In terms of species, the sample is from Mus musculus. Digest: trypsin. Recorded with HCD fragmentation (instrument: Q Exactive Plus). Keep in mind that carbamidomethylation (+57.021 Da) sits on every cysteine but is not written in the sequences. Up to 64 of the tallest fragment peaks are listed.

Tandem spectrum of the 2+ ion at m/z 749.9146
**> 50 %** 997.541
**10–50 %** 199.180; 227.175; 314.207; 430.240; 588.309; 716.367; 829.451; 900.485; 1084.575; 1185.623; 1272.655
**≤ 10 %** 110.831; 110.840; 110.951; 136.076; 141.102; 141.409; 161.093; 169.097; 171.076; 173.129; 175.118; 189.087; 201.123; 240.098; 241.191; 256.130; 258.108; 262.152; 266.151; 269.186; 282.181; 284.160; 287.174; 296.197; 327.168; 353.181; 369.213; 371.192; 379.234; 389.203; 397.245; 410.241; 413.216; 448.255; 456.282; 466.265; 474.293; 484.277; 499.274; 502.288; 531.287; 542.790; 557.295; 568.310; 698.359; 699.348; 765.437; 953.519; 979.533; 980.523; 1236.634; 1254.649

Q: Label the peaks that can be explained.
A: {"141.102": "int(PA-CO)", "161.093": "int(ST-CO)", "169.097": "int(PA)", "171.076": "int(ST-H2O)", "173.129": "int(LS-CO)", "175.118": "y_1", "189.087": "int(ST)", "199.180": "a_2", "201.123": "int(LS)", "227.175": "b_2", "256.130": "int(SPA)", "262.152": "y_2", "282.181": "int(PAL)", "296.197": "b_3-H2O", "314.207": "b_3", "327.168": "int(GTPA)", "369.213": "int(SPAL)", "389.203": "int(LSTS)", "397.245": "b_4-H2O", "410.241": "int(PALQ)", "413.216": "y_4-NH3", "430.240": "y_4", "474.293": "a_5", "484.277": "b_5-H2O", "499.274": "y_10++", "502.288": "b_5", "531.287": "y_5", "542.790": "y_11++", "568.310": "int(PALQGT)", "588.309": "y_6", "698.359": "y_7-H2O", "699.348": "y_7-NH3", "716.367": "y_7", "829.451": "y_8", "900.485": "y_9", "979.533": "y_10-H2O", "980.523": "y_10-NH3", "997.541": "y_10", "1084.575": "y_11", "1185.623": "y_12", "1254.649": "y_13-H2O", "1272.655": "y_13"}

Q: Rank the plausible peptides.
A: LLSTSPALQGTPASR
Estimated probability: 99%

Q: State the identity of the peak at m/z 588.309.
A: m/z 588.309 is due to y_6, that is, the last 6 residues (GTPASR), charge 1+.

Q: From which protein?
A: Neurochondrin (Ncdn, Q9Z0E0), residues 579 to 593.

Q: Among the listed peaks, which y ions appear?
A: y1, y2, y4, y5, y6, y7, y8, y9, y10, y11, y12 and y13.

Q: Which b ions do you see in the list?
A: b2, b3 and b5.